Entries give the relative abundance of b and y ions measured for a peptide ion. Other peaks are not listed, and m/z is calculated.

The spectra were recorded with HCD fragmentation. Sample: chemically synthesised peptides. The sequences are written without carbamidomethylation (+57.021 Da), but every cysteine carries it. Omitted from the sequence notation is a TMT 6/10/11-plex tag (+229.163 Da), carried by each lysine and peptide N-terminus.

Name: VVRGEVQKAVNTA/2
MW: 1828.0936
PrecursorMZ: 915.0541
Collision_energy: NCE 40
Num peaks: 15
329.24 569 b1
428.31 279 b2
584.41 232 b3
641.43 116 b4
677.93 999 b8²⁺
713.45 779 b9²⁺
762.98 267 b10²⁺
770.47 279 b5
820.01 511 b11²⁺
832.51 139 y6
869.54 105 b6
870.53 116 b12²⁺
997.60 256 b7
1245.70 81 y10
1500.87 93 y12

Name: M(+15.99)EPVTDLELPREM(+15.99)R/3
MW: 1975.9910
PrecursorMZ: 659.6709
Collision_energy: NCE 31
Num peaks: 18
175.12 210 y1
322.15 100 y2
352.68 50 y5²⁺
409.22 320 y6²⁺
506.25 140 b2
530.28 999 y8²⁺
702.37 90 b4
736.38 220 y12²⁺
763.91 30 b11²⁺
800.90 70 y13²⁺
803.42 30 b5
817.43 20 y6
828.43 110 b12²⁺
901.95 60 b13²⁺
918.44 480 b6
1031.53 40 b7
1160.57 220 b8
1273.65 20 b9

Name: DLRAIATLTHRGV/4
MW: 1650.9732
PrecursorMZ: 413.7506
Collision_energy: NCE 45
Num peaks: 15
234.64 170 y4²⁺
307.69 959 b3²⁺
331.21 390 y3
343.21 569 b4²⁺
345.20 999 b1
399.76 589 b5²⁺
435.27 390 b6²⁺
458.28 170 b2
468.27 629 y4
485.80 130 b7²⁺
569.32 539 y5
614.38 50 b3
682.40 70 y6
685.42 40 b4
798.50 50 b5

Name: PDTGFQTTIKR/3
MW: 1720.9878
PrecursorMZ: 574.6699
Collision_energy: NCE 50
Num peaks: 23
175.12 809 y1
266.69 10 y2²⁺
323.23 20 y3²⁺
327.22 10 b1
373.76 30 y4²⁺
424.28 10 y5²⁺
442.25 829 b2
532.38 60 y2
543.30 320 b3
600.32 999 b4
640.88 40 y9²⁺
645.46 50 y3
698.39 10 y10²⁺
747.39 280 b5
847.56 50 y5
875.45 110 b6
975.61 40 y6
976.49 20 b7
1077.54 10 b8
1122.68 40 y7
1179.70 50 y8
1280.75 20 y9
1395.78 30 y10

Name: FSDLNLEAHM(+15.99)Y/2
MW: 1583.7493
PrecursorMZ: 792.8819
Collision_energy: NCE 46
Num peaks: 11
182.08 10 y1
329.12 20 y2
377.24 130 b1
464.27 80 b2
466.18 10 y3
579.30 999 b3
692.38 330 b4
806.42 879 b5
919.51 170 b6
1048.55 140 b7
1119.59 30 b8

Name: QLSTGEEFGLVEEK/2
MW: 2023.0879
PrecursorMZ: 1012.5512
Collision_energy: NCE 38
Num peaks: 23
358.23 999 b1
376.28 470 y1
471.31 340 b2
505.32 280 y2
558.34 200 b3
634.36 220 y3
659.39 80 b4
716.41 50 b5
733.43 130 y4
845.46 120 b6
846.51 50 y5
903.53 110 y6
974.50 130 b7
1050.60 70 y7
1121.57 50 b8
1178.59 90 b9
1291.67 50 b10
1308.69 10 y9
1365.71 30 y10
1390.74 20 b11
1466.76 20 y11
1519.78 10 b12
1553.79 20 y12

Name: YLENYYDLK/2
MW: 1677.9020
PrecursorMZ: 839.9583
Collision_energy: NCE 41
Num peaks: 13
376.28 440 y1
393.23 999 b1
489.36 679 y2
506.32 380 b2
604.39 160 y3
635.36 450 b3
749.40 440 b4
767.45 150 y4
912.47 150 b5
930.51 80 y5
1044.56 40 y6
1075.53 40 b6
1190.56 180 b7

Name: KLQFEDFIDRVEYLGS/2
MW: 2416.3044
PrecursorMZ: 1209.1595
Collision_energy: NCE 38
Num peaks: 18
587.43 749 b1
700.51 250 b2
740.43 100 b8²⁺
797.95 300 b9²⁺
823.43 999 y7
828.57 280 b3
876.00 190 b10²⁺
938.46 70 y8
975.64 120 b4
990.05 220 b12²⁺
1071.59 150 b13²⁺
1104.68 100 b5
1156.64 120 b15²⁺
1198.61 719 y10
1219.71 490 b6
1313.64 120 y11
1366.78 100 b7
1594.89 110 b9

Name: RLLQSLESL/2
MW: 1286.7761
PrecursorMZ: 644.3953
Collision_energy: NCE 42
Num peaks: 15
132.10 430 y1
219.13 490 y2
348.18 20 y3
370.75 410 b4²⁺
386.27 180 b1
414.27 999 b5²⁺
470.81 470 b6²⁺
499.36 50 b2
535.33 739 b7²⁺
578.85 150 b8²⁺
612.44 160 b3
740.50 130 b4
827.53 240 b5
940.61 90 b6
1069.66 100 b7

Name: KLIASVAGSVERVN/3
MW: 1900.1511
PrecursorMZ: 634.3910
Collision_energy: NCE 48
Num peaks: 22
133.06 140 y1
232.13 50 y2
294.22 999 b1²⁺
350.76 929 b2²⁺
388.23 170 y3
407.30 889 b3²⁺
442.82 579 b4²⁺
486.34 769 b5²⁺
517.27 50 y4
535.87 300 b6²⁺
571.39 270 b7²⁺
587.43 320 b1
599.90 240 b8²⁺
601.33 30 y12²⁺
643.42 80 b9²⁺
700.51 170 b2
760.39 90 y7
813.60 100 b3
831.43 130 y8
884.63 80 b4
971.67 40 b5
1088.57 70 y11

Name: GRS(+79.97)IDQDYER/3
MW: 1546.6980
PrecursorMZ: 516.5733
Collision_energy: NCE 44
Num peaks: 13
175.12 999 y1
222.15 509 b2²⁺
287.19 130 b1
304.16 120 y2
305.65 130 b3²⁺
419.70 100 b5²⁺
443.29 60 b2
467.22 609 y3
541.25 60 b7²⁺
582.25 140 y4
710.31 240 y5
825.34 90 y6
938.42 20 y7

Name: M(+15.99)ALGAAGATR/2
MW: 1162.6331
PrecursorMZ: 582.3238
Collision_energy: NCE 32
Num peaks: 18
175.12 929 y1
276.17 60 y2
347.20 40 y3
377.21 420 b1
404.23 100 y4
448.24 220 b2
475.26 90 y5
546.30 100 y6
561.33 370 b3
603.32 659 y7
618.35 80 b4
689.39 240 b5
716.40 490 y8
760.42 200 b6
787.44 999 y9
817.44 350 b7
888.48 330 b8
989.53 230 b9